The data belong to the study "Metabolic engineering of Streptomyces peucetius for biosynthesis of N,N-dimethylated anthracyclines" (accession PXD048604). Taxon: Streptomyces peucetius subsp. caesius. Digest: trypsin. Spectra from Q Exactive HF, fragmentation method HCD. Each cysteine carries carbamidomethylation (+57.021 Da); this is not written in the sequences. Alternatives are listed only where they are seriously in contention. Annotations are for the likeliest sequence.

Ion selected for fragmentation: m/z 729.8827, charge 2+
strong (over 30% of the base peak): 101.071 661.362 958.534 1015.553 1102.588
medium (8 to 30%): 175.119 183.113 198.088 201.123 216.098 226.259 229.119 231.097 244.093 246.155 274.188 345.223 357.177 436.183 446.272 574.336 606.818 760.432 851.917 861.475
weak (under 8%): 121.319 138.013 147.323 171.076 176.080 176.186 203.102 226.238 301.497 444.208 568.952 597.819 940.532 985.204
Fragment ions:
- 175.12: y1
- 246.16: y2
- 345.22: y3
- 446.27: y4
- 574.34: y5
- 661.36: y6
- 760.43: y7
- 861.48: y8
- 958.53: y9
- 1015.55: y10
- 1102.59: y11
- 229.12: b2
- 357.18: b3
- 444.21: b4
- 940.53: y9-H2O
- 606.82: y12-H2O++
- 201.12: a2
- 198.09: int QS-H2O
- 216.10: int QS
- 244.09: int DQ
- 101.07: Q immonium
Match: LDQSGPTVSQTVAR (99%)
Monoisotopic mass: 1457.7474 Da
Precursor error: +2.3 ppm
Intensity explained: 80%
Source protein: Metal-dependent transcriptional regulator (OGH68_15805, A0ABY6I7T7)
Position in protein: 34-47
Taxon: Streptomyces peucetius
Order not shown by the fragments: L1-D2